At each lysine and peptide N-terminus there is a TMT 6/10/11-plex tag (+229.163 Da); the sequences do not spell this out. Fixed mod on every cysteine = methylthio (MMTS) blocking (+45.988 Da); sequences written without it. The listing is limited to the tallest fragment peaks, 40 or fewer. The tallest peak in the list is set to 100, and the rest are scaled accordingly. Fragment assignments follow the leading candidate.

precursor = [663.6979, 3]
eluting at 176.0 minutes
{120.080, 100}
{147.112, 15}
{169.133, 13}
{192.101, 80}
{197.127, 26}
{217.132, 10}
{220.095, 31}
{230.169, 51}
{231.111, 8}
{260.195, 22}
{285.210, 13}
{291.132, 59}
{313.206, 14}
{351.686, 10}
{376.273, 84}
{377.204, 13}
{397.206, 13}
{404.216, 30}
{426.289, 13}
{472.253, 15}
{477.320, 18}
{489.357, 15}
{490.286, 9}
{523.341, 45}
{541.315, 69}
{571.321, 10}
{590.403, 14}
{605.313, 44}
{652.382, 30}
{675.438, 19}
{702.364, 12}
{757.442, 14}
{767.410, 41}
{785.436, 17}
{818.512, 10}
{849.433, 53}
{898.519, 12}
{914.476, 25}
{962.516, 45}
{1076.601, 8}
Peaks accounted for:
mz,ion
376.273,y1 +K
523.341,y2 +F
652.382,y3 +E
767.410,y4 +D
914.476,y5 +F
377.204,b1 +M[Oxidation]
490.286,b2 +L
605.313,b3 +D
702.364,b4 +P
849.433,b5 +F
962.516,b6 +L
426.289,b2-CH4SO
541.315,b3-CH4SO
785.436,b5-CH4SO
898.519,b6-CH4SO
120.080,imm(F)
230.169,whole tag
Interpretation: M[Oxidation]LDPFLLFDEFK (confidence 0.99)
Calculated mass: 1988.0735 Da | Mass error: -0.8 ppm | Intensity explained: 59% | Observed mass: 1988.072 Da | Stretches of unproven order: none

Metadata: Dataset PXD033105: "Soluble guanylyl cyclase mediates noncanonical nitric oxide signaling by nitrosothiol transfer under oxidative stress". Species in the dataset: Mus musculus and Rattus norvegicus. Digestion protease: trypsin. Acquisition instrument: Q Exactive HF.